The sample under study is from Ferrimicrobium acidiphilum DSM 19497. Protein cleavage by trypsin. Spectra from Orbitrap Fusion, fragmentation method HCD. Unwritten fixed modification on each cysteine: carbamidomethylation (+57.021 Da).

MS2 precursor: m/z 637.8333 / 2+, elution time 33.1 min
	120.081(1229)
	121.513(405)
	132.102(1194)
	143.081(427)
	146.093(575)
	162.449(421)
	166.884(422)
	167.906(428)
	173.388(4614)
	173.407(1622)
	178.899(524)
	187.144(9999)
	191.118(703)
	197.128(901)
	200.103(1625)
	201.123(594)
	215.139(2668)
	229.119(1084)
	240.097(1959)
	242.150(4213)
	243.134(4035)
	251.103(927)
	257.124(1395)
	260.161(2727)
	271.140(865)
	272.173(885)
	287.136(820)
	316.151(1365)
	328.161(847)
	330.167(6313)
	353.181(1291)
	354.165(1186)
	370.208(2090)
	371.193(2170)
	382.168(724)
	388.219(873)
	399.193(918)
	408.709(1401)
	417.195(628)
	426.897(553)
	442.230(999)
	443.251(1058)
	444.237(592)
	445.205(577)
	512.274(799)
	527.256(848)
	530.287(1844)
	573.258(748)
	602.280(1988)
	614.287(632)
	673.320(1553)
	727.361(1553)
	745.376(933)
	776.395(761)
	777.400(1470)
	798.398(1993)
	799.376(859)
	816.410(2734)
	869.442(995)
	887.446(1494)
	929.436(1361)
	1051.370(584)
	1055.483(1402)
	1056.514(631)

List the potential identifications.
TIDLSSQAAQQL [confident]

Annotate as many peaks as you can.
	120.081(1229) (unassigned)
	121.513(405) (unassigned)
	132.102(1194) (y1)
	143.081(427) (AA internal)
	146.093(575) (unassigned)
	162.449(421) (unassigned)
	166.884(422) (unassigned)
	167.906(428) (unassigned)
	173.388(4614) (unassigned)
	173.407(1622) (unassigned)
	178.899(524) (unassigned)
	187.144(9999) (a2)
	191.118(703) (unassigned)
	197.128(901) (b2-18)
	200.103(1625) (QA internal)
	201.123(594) (LS internal)
	215.139(2668) (b2)
	229.119(1084) (ID internal)
	240.097(1959) (unassigned)
	242.150(4213) (y2-18)
	243.134(4035) (y2-17)
	251.103(927) (unassigned)
	257.124(1395) (QQ internal)
	260.161(2727) (y2)
	271.140(865) (QAA internal)
	272.173(885) (unassigned)
	287.136(820) (SQA internal)
	316.151(1365) (DLS internal)
	328.161(847) (AQQ internal)
	330.167(6313) (b3)
	353.181(1291) (unassigned)
	354.165(1186) (unassigned)
	370.208(2090) (y3-18)
	371.193(2170) (y3-17)
	382.168(724) (unassigned)
	388.219(873) (y3)
	399.193(918) (unassigned)
	408.709(1401) (unassigned)
	417.195(628) (unassigned)
	426.897(553) (unassigned)
	442.230(999) (y4-17)
	443.251(1058) (b4)
	444.237(592) (unassigned)
	445.205(577) (unassigned)
	512.274(799) (b5-18)
	527.256(848) (unassigned)
	530.287(1844) (b5)
	573.258(748) (unassigned)
	602.280(1988) (unassigned)
	614.287(632) (unassigned)
	673.320(1553) (unassigned)
	727.361(1553) (b7-18)
	745.376(933) (b7)
	776.395(761) (unassigned)
	777.400(1470) (unassigned)
	798.398(1993) (b8-18)
	799.376(859) (b8-17)
	816.410(2734) (b8)
	869.442(995) (b9-18)
	887.446(1494) (b9)
	929.436(1361) (unassigned)
	1051.370(584) (unassigned)
	1055.483(1402) (unassigned)
	1056.514(631) (unassigned)

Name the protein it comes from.
YncE family protein (FEAC_11740, A0A0D8FUT1), residues 226 to 237.